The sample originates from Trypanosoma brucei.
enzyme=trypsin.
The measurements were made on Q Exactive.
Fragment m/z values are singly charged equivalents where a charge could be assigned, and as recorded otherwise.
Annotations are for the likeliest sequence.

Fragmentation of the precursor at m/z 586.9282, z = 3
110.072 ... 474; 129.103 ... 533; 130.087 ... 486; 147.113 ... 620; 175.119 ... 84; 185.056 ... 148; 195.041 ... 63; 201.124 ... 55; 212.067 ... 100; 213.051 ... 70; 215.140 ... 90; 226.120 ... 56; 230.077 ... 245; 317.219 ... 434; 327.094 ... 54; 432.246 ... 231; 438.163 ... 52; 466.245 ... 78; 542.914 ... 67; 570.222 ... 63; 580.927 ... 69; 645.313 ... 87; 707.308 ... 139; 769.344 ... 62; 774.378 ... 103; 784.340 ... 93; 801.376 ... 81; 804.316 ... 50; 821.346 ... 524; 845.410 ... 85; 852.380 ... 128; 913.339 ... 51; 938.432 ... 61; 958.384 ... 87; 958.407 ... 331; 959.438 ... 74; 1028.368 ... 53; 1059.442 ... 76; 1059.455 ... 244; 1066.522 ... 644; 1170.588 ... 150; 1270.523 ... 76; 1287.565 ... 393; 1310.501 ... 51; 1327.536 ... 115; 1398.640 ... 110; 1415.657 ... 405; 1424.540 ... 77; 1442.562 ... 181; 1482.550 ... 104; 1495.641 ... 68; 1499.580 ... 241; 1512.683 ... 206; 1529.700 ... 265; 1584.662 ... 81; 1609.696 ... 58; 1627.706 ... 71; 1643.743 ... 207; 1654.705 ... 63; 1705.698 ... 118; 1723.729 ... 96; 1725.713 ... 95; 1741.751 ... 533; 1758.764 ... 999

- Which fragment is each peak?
  147.113 is y1 +K, 317.219 is y3 +GI, 432.246 is y4 +D, 707.308 is y6 +C[Carbamidomethyl]D, 821.346 is y7 +N, 958.407 is y8 +H, 1059.455 is y9 +T, 1287.565 is y11 +DI, 1415.657 is y12 +K, 1529.700 is y13 +N, 1643.743 is y14 +N, 230.077 is b2 +DN, 801.376 is b7, 938.432 is b8 +H, 1327.536 is b11 +NC[Carbamidomethyl]D, 1442.562 is b12 +D, 1499.580 is b13 +G, 129.103 is y1-H2O, 130.087 is y1-NH3, 804.316 is y7-NH3, 1398.640 is y12-NH3, 1512.683 is y13-NH3, 212.067 is b2-H2O, 213.051 is b2-NH3, 327.094 is b3-NH3, 784.340 is b7-NH3, 1310.501 is b11-NH3, 1424.540 is b12-H2O, 1482.550 is b13-NH3, 580.927 is prec-H2O^3, 1758.764 is prec, 215.140 is internal-IT, 466.245 is internal-ITHN, 110.072 is H immonium

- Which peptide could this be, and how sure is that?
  {"DNNKDITHNC[Carbamidomethyl]DDGIK": 0.99}

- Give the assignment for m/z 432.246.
  Ion: y4. m/z: 432.246. Corresponds to the last 4 residues (DGIK), charge 1+.

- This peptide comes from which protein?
  65 kDa invariant surface glycoprotein (10C8.460, Q587F0), residues 172 to 186.

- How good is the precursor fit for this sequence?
  -0.6 ppm, based on a calculated m/z of 586.9286.